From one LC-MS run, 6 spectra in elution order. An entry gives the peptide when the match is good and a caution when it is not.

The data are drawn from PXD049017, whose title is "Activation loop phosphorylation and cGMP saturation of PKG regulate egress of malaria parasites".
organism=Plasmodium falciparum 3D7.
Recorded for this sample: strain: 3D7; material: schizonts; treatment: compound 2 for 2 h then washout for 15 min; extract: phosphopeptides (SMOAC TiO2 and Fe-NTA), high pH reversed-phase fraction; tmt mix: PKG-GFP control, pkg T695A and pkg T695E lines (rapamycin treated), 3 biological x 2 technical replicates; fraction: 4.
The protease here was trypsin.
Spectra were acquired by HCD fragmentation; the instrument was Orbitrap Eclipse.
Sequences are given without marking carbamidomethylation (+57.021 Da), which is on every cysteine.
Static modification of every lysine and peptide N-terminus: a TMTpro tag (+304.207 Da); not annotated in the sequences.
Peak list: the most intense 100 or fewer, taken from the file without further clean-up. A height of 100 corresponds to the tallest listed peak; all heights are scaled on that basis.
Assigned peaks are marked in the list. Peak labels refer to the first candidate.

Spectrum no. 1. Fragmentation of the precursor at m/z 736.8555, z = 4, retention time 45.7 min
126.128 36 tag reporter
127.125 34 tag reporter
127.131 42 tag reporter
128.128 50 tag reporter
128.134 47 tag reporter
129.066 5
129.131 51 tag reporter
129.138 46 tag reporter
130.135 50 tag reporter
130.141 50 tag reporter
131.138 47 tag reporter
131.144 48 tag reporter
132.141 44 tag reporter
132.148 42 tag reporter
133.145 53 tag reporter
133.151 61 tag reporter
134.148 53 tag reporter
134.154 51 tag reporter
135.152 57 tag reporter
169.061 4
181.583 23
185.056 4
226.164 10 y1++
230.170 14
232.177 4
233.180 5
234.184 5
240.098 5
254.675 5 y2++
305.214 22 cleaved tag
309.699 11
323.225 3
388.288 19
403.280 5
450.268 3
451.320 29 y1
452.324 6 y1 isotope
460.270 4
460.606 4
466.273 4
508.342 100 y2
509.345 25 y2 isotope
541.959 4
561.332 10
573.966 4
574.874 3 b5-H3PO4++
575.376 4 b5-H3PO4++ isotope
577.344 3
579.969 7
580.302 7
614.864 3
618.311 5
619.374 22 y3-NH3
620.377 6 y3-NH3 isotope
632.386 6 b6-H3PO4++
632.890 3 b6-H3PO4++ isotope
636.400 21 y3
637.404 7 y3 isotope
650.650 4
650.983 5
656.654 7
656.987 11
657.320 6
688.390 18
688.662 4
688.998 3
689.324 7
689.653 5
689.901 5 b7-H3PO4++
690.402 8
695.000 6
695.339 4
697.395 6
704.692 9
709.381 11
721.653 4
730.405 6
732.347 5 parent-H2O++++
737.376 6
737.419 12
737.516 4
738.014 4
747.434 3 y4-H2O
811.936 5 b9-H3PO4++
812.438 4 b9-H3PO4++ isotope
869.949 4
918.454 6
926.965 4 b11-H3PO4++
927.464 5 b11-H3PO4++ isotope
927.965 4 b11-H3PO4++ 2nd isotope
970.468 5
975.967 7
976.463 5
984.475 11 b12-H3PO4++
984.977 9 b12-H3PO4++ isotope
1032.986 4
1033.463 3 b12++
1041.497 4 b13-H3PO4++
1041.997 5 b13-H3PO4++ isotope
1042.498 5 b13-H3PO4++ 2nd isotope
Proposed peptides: {"KRVSS[Phospho]DDEDDDDNEQGK": "likely, 65%", "KRVS[Phospho]SDDEDDDDNEQGK": "unlikely, 35%"}
Localization is not certain.
Measured neutral mass: 2943.393 Da

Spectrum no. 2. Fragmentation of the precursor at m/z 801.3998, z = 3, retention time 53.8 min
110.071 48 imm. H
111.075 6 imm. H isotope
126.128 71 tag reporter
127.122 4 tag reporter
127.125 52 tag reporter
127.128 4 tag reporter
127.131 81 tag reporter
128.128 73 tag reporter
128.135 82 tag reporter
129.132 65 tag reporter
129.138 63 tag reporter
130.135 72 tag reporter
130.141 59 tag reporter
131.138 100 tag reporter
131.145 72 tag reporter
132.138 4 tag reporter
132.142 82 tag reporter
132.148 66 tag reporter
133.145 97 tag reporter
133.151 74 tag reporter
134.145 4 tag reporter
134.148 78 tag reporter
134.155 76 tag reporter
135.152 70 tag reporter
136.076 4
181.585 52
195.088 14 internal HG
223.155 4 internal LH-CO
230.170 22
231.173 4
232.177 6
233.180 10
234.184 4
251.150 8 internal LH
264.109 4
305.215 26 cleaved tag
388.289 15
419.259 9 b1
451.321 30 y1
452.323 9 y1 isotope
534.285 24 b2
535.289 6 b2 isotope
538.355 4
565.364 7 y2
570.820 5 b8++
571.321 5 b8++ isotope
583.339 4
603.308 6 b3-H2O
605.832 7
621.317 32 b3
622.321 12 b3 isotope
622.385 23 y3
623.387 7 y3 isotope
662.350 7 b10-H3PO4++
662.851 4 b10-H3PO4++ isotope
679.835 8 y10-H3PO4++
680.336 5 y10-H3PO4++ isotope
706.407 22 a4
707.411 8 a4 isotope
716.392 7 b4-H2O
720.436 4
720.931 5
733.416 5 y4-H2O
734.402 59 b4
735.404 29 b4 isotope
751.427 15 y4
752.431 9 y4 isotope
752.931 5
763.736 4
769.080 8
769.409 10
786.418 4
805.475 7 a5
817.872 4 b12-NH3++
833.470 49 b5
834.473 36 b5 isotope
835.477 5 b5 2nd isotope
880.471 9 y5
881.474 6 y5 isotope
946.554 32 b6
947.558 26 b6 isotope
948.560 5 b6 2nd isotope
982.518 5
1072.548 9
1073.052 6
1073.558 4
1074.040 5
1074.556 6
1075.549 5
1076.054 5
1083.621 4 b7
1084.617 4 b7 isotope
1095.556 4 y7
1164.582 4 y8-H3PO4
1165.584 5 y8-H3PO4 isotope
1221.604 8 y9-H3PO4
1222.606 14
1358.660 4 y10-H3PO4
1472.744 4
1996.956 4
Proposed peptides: {"NDSIVLHGS[Phospho]NTEEGNK": "confident, 98%"}
Modifications: phosphorylation on S9
Precursor mass error: +0.2 ppm
Measured neutral mass: 2401.178 Da

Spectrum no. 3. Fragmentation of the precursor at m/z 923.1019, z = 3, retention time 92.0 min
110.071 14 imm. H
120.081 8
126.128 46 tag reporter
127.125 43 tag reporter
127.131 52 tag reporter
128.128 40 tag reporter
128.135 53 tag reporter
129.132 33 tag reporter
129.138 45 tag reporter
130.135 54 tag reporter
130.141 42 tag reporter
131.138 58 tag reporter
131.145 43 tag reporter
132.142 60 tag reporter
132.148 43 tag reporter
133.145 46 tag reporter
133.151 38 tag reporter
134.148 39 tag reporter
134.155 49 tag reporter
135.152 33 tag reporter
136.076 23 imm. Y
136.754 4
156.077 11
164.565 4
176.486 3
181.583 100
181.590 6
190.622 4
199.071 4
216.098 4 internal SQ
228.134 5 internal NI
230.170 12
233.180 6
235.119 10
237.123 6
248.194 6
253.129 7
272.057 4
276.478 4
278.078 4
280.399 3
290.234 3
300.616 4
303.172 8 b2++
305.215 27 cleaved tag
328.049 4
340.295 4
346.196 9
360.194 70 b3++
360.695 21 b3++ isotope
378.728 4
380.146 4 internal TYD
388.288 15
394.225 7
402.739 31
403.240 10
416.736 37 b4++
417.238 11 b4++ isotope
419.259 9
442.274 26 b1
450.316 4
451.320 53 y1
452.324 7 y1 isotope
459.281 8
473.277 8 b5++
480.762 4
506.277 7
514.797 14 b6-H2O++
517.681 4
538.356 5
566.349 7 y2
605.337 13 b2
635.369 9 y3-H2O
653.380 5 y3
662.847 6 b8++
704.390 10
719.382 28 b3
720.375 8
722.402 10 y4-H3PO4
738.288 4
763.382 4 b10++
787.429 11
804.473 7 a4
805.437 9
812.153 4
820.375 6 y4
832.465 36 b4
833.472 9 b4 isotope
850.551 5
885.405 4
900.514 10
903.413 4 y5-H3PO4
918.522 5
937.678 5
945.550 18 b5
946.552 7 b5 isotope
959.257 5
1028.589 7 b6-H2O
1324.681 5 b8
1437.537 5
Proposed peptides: {"HYNIITYDNSQIT[Phospho]S[Phospho]SDK": "probable, 85%", "HYNIITYDNSQIT[Phospho]SS[Phospho]DK": "unlikely, 10%"}
Localization is not certain.
Modifications: phosphorylation on T13 and phosphorylation on S14
Precursor mass error: +1.4 ppm
Measured neutral mass: 2766.284 Da

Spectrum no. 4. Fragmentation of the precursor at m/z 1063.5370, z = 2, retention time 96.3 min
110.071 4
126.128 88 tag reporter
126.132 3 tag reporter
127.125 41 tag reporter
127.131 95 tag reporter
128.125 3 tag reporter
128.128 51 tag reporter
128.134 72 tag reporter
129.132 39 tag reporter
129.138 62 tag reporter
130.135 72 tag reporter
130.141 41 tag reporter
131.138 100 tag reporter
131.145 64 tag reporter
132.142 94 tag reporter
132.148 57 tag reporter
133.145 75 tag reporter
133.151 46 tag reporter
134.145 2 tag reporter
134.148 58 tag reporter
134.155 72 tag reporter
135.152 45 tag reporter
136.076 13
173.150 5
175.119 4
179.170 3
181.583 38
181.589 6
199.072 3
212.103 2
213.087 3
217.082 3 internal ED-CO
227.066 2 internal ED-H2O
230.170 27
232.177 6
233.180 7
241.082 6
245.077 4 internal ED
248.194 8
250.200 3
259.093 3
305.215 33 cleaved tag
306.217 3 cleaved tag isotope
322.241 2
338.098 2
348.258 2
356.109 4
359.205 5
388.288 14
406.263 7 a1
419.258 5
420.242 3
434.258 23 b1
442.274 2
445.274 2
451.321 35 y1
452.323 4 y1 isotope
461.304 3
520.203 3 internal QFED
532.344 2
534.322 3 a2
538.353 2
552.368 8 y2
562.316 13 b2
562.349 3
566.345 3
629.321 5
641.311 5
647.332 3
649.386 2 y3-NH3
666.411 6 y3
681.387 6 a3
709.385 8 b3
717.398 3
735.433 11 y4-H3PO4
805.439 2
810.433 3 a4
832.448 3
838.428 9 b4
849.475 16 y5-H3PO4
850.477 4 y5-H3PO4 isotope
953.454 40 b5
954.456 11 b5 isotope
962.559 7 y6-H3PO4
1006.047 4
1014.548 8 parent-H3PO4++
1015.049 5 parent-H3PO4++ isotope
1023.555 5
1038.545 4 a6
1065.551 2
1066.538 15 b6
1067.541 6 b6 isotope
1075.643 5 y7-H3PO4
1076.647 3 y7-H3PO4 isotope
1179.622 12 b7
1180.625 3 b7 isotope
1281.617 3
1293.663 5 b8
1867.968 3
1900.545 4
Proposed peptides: {"EQFEDIINS[Phospho]NTK": "confident, 99%"}
Modifications: phosphorylation on S9
Precursor mass error: +0.2 ppm
Measured neutral mass: 2125.059 Da

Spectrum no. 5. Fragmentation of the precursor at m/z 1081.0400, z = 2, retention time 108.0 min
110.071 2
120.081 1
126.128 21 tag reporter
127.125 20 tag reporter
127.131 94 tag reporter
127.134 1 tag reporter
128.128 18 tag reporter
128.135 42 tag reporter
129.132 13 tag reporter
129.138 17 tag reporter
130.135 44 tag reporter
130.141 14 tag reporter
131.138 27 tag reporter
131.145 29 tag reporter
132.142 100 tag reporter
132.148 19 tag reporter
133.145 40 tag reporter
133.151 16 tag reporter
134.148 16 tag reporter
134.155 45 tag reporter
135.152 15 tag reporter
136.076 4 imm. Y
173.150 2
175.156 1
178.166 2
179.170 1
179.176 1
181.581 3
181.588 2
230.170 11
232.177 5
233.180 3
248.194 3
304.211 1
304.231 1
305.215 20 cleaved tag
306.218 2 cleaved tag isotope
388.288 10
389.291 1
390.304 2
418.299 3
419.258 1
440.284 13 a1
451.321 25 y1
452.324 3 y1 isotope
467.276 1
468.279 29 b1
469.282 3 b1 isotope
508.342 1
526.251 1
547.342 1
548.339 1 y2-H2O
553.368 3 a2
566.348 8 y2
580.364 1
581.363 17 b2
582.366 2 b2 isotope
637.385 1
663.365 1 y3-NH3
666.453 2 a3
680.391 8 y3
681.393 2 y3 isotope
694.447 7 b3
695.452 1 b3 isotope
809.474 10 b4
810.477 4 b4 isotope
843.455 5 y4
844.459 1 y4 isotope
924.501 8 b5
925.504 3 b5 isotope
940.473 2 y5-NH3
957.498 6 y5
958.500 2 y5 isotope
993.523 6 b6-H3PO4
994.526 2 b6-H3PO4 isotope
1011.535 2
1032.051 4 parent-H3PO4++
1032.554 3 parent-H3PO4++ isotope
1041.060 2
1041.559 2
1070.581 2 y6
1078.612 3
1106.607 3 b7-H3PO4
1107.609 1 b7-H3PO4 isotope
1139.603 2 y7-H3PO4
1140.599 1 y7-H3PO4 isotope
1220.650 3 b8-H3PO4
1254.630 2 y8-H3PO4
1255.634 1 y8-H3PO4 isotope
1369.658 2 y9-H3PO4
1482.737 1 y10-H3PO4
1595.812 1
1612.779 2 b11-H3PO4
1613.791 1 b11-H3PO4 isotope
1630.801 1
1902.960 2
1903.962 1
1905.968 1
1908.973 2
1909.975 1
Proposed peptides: {"YLLDDS[Phospho]INYNDK": "confident, 99%"}
Modifications: phosphorylation on S6
Precursor mass error: +0.8 ppm
Measured neutral mass: 2160.065 Da

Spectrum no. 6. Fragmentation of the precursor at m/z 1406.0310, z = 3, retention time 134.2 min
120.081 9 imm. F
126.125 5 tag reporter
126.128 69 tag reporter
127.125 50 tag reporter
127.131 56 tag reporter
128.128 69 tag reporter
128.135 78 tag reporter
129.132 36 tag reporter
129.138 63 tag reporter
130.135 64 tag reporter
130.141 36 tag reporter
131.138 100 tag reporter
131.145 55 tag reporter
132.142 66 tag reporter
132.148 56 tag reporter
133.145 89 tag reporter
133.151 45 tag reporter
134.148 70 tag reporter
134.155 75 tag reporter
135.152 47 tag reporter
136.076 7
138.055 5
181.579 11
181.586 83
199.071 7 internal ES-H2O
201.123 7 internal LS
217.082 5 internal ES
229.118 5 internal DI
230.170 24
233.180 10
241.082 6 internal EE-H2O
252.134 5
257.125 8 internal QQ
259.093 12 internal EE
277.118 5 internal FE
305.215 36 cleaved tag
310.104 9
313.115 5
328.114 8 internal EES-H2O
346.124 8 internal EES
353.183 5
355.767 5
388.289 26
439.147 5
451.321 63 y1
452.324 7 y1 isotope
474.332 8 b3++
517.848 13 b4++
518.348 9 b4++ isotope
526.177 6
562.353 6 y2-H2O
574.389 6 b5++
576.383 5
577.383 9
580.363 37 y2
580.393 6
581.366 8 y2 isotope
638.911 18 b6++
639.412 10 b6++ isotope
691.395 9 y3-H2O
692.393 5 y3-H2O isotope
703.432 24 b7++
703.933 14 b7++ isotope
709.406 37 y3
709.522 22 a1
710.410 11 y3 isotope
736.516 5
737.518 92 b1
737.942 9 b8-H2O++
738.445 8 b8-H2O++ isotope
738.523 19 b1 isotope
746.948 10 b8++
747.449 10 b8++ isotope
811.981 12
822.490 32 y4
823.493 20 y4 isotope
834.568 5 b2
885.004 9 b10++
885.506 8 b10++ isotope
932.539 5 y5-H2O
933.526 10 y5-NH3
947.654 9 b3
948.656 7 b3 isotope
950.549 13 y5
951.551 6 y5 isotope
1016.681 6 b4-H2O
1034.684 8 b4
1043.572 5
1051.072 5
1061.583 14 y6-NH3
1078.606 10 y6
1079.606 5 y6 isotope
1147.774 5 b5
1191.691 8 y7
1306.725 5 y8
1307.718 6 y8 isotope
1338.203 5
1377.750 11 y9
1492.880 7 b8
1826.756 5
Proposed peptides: {"KPLSIEESFENS[Phospho]EESEESVADIQQLEEK": "unlikely, 35%", "KPLSIEESFENSEESEES[Phospho]VADIQQLEEK": "unlikely, 30%", "KPLSIEESFENSEES[Phospho]EESVADIQQLEEK": "unlikely, 30%"}
Localization is not certain.
Measured neutral mass: 4215.071 Da